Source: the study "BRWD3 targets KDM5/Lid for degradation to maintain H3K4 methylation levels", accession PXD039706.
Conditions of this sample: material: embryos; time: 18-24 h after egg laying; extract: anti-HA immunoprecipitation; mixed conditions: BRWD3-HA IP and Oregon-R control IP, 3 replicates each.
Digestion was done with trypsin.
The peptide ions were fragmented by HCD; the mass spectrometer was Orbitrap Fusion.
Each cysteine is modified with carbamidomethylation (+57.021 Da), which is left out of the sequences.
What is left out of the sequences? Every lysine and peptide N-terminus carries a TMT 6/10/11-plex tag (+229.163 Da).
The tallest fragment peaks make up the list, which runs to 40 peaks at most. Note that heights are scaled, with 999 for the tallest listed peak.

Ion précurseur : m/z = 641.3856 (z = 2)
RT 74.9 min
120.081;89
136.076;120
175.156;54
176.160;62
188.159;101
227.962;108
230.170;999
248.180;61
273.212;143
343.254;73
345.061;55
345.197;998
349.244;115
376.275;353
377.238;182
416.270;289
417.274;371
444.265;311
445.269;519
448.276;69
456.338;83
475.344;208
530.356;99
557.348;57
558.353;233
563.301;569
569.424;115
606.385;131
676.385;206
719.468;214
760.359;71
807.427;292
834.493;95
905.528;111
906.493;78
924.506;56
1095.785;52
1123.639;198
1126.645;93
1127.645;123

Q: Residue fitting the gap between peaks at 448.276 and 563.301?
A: It works out to 115.025, which fits aspartate (D) (residue mass 115.027).

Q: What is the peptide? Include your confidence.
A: FADLMVK
Estimated confidence: 99%

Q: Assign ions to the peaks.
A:
Imm-F: 120.081
intact tag: 230.170
a1: 349.244
y1: 376.275
b1: 377.238
y6-18^2+: 444.265
b2: 448.276
y2: 475.344
b3: 563.301
y3: 606.385
b4: 676.385
y4: 719.468
b5: 807.427
y5: 834.493
y6: 905.528
b6: 906.493

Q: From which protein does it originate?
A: Glycine--tRNA ligase (GlyRS, Q9VUK8), residues 230 to 236.

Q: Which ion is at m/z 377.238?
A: Ion b1 is the peak at m/z 377.238: the first residue (F), charge 1+.